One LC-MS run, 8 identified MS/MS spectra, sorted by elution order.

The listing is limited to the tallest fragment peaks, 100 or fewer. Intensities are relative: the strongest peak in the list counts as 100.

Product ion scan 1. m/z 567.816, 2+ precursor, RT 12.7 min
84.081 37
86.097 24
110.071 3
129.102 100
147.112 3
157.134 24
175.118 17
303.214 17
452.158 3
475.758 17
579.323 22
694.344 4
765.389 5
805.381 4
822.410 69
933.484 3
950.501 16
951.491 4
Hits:
  ALKGADFEKR (0.99)
Mods: none | Theoretical neutral mass: 1133.6193 Da | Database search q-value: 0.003
Fragment assignments:
immonium K-NH3 84.081
immonium L/I 86.097
a2 157.134
y1 175.118
y2 303.214
y8^2 475.758
y4 579.323
y5 694.344
y6 765.389
y7-NH3 805.381
y7 822.410
y8-NH3 933.484
y8 950.501

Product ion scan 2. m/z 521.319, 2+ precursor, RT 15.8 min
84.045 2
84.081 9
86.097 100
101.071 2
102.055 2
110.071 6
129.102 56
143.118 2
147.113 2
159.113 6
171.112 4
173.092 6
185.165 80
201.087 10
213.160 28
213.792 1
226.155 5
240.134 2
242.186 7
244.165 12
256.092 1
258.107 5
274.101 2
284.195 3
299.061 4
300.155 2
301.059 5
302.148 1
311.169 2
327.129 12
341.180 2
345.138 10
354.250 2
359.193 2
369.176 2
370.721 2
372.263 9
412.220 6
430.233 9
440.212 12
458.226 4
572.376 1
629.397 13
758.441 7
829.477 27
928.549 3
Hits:
  IVAEGSIKPK (0.99)
Mods: none | Theoretical neutral mass: 1040.6230 Da | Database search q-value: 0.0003 | Source protein: Propionate CoA-transferase (SAMN04488557_2737, A0A1I7NQ60)
Fragment assignments:
immonium E-H2O 84.045
immonium K-NH3 84.081
immonium L/I 86.097
immonium E 102.055
y1-H2O 129.102
internal-VA-CO 143.118
y1 147.113
internal-VA 171.112
internal-AE-CO 173.092
a2 185.165
internal-AE 201.087
b2 213.160
y2-H2O 226.155
internal-IK 242.186
y2 244.165
internal-EGS-H2O 256.092
internal-AEG 258.107
internal-EGS 274.101
b3 284.195
internal-VAE 300.155
internal-AEGS 345.138
y3-H2O 354.250
y7-H2O^2 370.721
y3 372.263
y5 572.376
y6 629.397
y7 758.441
y8 829.477
y9 928.549

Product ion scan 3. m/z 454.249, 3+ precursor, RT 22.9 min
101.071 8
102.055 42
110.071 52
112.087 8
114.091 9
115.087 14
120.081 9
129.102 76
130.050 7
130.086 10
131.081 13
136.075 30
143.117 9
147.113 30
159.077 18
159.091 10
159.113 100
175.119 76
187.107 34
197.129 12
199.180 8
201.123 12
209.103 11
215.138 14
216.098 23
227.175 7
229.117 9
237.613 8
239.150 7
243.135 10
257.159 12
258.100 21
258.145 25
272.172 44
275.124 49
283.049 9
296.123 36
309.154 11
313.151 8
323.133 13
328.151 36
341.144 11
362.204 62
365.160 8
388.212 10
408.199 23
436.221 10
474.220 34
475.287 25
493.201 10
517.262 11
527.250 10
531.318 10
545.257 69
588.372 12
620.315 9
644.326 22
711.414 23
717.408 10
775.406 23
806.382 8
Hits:
  HHAAGAVELLSQK (0.99)
Mods: none | Theoretical neutral mass: 1359.7259 Da | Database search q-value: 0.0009
Fragment assignments:
immonium Q 101.071
immonium E 102.055
immonium H 110.071
y1-H2O 129.102
y1-NH3 130.086
y1 147.113
b4^2 209.103
b5^2 237.613
y2-H2O 257.159
y2-NH3 258.145
b2 275.124
b3-H2O 328.151
y3 362.204
b5 474.220
y4 475.287
a6 517.262
b6-H2O 527.250
b6 545.257
y5 588.372
b7 644.326
y6 717.408

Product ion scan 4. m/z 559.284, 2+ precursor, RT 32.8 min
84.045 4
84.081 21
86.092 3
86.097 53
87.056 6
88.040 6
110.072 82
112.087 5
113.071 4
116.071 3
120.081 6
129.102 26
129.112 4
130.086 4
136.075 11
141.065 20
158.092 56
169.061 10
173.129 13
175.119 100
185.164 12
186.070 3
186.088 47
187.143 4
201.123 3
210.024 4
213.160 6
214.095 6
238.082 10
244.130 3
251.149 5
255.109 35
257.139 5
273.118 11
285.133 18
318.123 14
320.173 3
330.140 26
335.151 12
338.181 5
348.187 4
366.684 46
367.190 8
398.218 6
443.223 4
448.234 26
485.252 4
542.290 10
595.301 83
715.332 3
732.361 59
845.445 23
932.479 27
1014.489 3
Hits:
  NASLHFIC(+57.02)R (0.99)
Mods: carbamidomethylation on C8 | Theoretical neutral mass: 1116.5498 Da | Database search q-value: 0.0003
Fragment assignments:
immonium L/I 86.097
a1 87.056
immonium H 110.072
immonium R-NH3 112.087
immonium F 120.081
immonium R 129.112
a2 158.092
b2-NH3 169.061
internal-SL-CO 173.129
y1 175.119
b2 186.088
internal-SL 201.123
internal-LH 251.149
b3-H2O 255.109
internal-HF-CO 257.139
b3 273.118
internal-HF 285.133
y2-NH3 318.123
internal-SLH-H2O 320.173
y2 335.151
internal-SLH 338.181
y5^2 366.684
internal-LHF 398.218
y3 448.234
internal-SLHF 485.252
y4 595.301
y5-NH3 715.332
y5 732.361
y6 845.445
y7 932.479

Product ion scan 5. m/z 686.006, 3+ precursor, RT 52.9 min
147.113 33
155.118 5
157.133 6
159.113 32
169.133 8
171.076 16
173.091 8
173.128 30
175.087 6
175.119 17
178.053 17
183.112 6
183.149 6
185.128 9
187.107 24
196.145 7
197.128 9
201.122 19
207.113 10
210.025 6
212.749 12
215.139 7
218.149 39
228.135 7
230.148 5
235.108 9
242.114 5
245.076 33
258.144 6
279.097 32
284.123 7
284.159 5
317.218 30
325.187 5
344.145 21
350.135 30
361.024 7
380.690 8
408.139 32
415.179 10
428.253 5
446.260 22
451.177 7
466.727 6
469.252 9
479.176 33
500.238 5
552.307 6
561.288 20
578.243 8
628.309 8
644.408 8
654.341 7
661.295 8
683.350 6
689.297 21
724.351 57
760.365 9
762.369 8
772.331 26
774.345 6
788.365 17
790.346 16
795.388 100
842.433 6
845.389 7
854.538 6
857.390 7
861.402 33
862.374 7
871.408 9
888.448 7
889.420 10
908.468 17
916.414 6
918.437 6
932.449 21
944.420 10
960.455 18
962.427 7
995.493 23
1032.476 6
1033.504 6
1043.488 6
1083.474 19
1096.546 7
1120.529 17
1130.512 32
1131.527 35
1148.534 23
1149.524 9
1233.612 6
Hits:
  VSADRGWTSTSIAYDEVAK (0.99)
Mods: none | Theoretical neutral mass: 2054.9909 Da | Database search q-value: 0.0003 | Source protein: Elongation factor Tu (tuf, A0A1I7ND00)
Fragment assignments:
y1 147.113
internal-IA-CO 157.133
y3^2 159.113
internal-IA 185.128
b2 187.107
y2-NH3 201.122
internal-AY-CO 207.113
y2 218.149
a3 230.148
internal-AY 235.108
internal-DE 245.076
b3 258.144
internal-YD 279.097
y3 317.218
internal-DEV 344.145
internal-AYD 350.135
internal-YDE 408.139
internal-DEVA 415.179
y4-H2O 428.253
y4 446.260
internal-AYDE 479.176
y5 561.288
y6 724.351
y7 795.388
y8 908.468
b9 960.455
y9 995.493
b10-H2O 1043.488
y10 1096.546
b11-H2O 1130.512
b11 1148.534

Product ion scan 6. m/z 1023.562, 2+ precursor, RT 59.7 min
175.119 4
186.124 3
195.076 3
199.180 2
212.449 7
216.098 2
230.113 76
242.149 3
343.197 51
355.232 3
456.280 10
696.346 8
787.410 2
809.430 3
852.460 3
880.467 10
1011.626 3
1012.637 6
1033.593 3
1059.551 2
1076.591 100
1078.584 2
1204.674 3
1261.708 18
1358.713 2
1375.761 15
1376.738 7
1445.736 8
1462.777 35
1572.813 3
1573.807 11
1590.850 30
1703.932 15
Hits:
  TQIIQSNGKPVAINYLMR (0.99)
Mods: none | Theoretical neutral mass: 2045.1092 Da | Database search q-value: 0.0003
Fragment assignments:
y1 175.119
internal-GK 186.124
internal-QS 216.098
b2 230.113
internal-QI 242.149
b3 343.197
internal-QII 355.232
b4 456.280
y5 696.346
y14-NH3^2 787.410
y6 809.430
y15^2 852.460
y7 880.467
y9-NH3 1059.551
y9 1076.591
y10 1204.674
y11 1261.708
y12-NH3 1358.713
y12 1375.761
y13-NH3 1445.736
y13 1462.777
y14-H2O 1572.813
y14-NH3 1573.807
y14 1590.850
y15 1703.932

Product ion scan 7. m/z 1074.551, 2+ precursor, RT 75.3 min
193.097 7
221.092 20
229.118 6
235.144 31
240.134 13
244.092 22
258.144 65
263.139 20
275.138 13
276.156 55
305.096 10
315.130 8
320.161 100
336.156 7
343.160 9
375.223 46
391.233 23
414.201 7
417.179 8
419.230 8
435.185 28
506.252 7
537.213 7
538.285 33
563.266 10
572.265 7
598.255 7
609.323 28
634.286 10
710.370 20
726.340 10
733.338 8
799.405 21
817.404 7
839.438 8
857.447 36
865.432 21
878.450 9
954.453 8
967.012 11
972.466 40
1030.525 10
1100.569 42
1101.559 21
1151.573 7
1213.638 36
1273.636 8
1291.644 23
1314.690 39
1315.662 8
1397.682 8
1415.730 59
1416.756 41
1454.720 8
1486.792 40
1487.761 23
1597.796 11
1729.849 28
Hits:
  VGYVDQATTLKDFTAYVEK (0.99)
Mods: none | Theoretical neutral mass: 2147.0787 Da | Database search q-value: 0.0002
Fragment assignments:
internal-GY-CO 193.097
internal-GY 221.092
internal-VE 229.118
internal-YV-CO 235.144
internal-DQ 244.092
y2-H2O 258.144
internal-YV 263.139
y2 276.156
internal-DQA 315.130
b3 320.161
internal-TAY 336.156
internal-VDQ 343.160
y3 375.223
a4 391.233
b4 419.230
internal-GYVD 435.185
y4 538.285
y5 609.323
y6 710.370
b7 733.338
y14-NH3^2 799.405
y7-H2O 839.438
y7 857.447
y15^2 865.432
b16-H2O^2 878.450
y8-H2O 954.453
y8 972.466
b10-H2O 1030.525
y9 1100.569
y10 1213.638
b12-H2O 1273.636
b12 1291.644
y11 1314.690
y12 1415.730
y13 1486.792
y14-NH3 1597.796
y15 1729.849

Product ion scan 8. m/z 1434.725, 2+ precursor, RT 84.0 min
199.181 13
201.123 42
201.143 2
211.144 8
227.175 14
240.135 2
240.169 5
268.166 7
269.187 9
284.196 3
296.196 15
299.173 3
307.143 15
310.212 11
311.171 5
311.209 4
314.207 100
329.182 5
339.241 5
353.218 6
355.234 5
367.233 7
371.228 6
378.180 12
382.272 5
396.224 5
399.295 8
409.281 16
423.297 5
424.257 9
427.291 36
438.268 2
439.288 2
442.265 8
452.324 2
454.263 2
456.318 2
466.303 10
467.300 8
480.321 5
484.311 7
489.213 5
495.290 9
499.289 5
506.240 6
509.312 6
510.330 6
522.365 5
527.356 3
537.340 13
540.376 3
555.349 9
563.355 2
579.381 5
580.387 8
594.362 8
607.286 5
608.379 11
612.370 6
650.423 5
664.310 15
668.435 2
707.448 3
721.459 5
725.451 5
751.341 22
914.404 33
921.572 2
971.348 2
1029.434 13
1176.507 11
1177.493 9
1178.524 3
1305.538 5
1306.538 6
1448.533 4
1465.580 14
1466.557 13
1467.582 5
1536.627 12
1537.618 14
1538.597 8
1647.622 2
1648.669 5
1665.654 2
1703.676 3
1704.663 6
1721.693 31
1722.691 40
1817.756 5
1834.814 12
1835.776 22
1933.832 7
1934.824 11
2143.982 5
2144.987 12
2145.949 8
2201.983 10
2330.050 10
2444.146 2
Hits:
  SILIIGAGPIVIGQAC(+57.02)EFDYSGTQAC(+57.02)K (0.99)
Mods: carbamidomethylation on C16 and carbamidomethylation on C26 | Theoretical neutral mass: 2867.4198 Da | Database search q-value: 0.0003
Fragment assignments:
internal-IL-CO 199.181
b2 201.123
internal-PI 211.144
internal-IL 227.175
internal-GPI 268.166
internal-IIG 284.196
b3-H2O 296.196
internal-IGQ 299.173
y2 307.143
internal-PIV 310.212
b3 314.207
internal-IIGA 355.234
internal-GPIV 367.233
y3 378.180
a4 399.295
b4-H2O 409.281
internal-PIVI 423.297
b4 427.291
internal-PIVIG 480.321
y4-NH3 489.213
y4 506.240
b5-H2O 522.365
b5 540.376
b6-H2O 579.381
y5 607.286
internal-PIVIGQ 608.379
b7-H2O 650.423
y6 664.310
b7 668.435
b8-H2O 707.448
b8 725.451
y7 751.341
y8 914.404
y9 1029.434
y10 1176.507
y11 1305.538
y11 13C 1306.538
y12-NH3 1448.533
y12 1465.580
y15-H2O 1703.676
y15-NH3 1704.663
y15 1721.693
y15 13C 1722.691
y16-NH3 1817.756
y17 1933.832
y17 13C 1934.824
y19 2143.982
y19 13C 2144.987

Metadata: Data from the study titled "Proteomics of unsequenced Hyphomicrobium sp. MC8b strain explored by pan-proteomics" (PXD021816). Species: Hyphomicrobium sp. MC8b. Conditions of this sample: strain: MC8b; material: cells; medium: mineral minimal medium; time: exponential phase; genome: PRJEB40967. Digestion was done with trypsin. Instrument | Q Exactive HF.